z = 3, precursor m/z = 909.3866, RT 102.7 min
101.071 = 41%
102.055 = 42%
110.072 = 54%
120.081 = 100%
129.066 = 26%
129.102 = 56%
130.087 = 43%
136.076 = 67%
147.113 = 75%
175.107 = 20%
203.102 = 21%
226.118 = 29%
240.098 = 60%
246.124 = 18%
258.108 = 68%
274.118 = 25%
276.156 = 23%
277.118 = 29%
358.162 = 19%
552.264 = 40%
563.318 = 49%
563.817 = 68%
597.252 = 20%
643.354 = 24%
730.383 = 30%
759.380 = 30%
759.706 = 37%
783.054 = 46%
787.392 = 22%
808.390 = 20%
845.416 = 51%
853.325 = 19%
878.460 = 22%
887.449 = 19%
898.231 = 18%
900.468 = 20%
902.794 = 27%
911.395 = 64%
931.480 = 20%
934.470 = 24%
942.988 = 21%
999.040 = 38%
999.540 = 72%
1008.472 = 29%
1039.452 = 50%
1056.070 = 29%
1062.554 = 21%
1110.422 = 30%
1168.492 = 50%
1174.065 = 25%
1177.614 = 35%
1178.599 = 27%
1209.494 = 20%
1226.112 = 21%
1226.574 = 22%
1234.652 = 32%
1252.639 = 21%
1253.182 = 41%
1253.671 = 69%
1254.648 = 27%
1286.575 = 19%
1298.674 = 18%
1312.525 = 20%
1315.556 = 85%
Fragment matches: [(147.113, "y1"), (276.156, "y2"), (552.264, "y4"), (808.390, "y6"), (911.395, "y7"), (1039.452, "y8"), (1168.492, "y9"), (1315.556, "y10"), (203.102, "b2"), (1312.525, "b11"), (129.102, "y1-H2O"), (130.087, "y1-NH3"), (175.107, "a2"), (101.071, "imm Q"), (102.055, "imm E"), (120.081, "imm F"), (136.076, "imm Y")]
Best hit: TTPQYM(ox)EGMEQVFEQCQQFEEK
Reliability: possible
Runners-up: TTPQYMEGM(ox)EQVFEQCQQFEEK - unlikely
Too few site-determining ions to place the modification firmly.
Protein: Protein kinase C and casein kinase substrate in neurons protein 1 (Pacsin1, Q61644)
Protein positions: 216-237
Organism: Mus musculus

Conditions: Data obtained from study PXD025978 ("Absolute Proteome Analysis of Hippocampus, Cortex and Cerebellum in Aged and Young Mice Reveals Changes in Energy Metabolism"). The sample was taken from Mus musculus. Experimental condition: strain: C57BL/10J; extract: SDS lysate, MED FASP LysC and trypsin digest. Digestion of the proteins employed trypsin. Note that the data were acquired on Q Exactive HF with HCD fragmentation.